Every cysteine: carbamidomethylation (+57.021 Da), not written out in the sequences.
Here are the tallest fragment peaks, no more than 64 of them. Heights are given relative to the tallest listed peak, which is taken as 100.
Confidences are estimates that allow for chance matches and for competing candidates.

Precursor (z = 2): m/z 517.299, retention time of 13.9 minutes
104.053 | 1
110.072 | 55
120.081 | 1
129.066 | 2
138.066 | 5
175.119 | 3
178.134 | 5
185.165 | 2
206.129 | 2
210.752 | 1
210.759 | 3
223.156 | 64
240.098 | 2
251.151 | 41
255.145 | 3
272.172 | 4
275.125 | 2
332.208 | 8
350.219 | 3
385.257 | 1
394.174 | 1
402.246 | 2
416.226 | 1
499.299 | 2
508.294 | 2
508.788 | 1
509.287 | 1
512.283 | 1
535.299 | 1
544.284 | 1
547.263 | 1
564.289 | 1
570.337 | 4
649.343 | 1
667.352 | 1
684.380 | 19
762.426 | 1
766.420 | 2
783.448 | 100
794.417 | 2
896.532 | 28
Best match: HIVNANLPR (prob. 0.99)
Formula: C45H76N16O12; Calculated monoisotopic mass: 1032.5829 Da; Share of listed intensity explained: 90%; Source protein: Zinc finger protein 644 (ZNF644, Q9H582); Location: 1287-1295; Species: Homo sapiens; Measured neutral mass: 1032.583 Da
Matched peaks:
ion	m/z
y1	175.12
y2	272.17
y3	385.26
y4	499.30
y5	570.34
y6	684.38
y7	783.45
y8	896.53
b2	251.15
b3	350.22
b5	535.30
b6	649.34
b7	762.43
y2-NH3	255.15
y6-NH3	667.35
y7-NH3	766.42
b3-H2O	332.21
a2	223.16
precursor-H2O++	508.29
precursor-NH3++	508.79
imm. H	110.07
precursor-NH3++ isotope	509.29

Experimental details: The sample comes from Homo sapiens. Sample details: strain: U2OS; material: cells; method: Q Exactive HF; fraction: F5. The peptides come from proteins digested with trypsin. The data were collected using HCD fragmentation.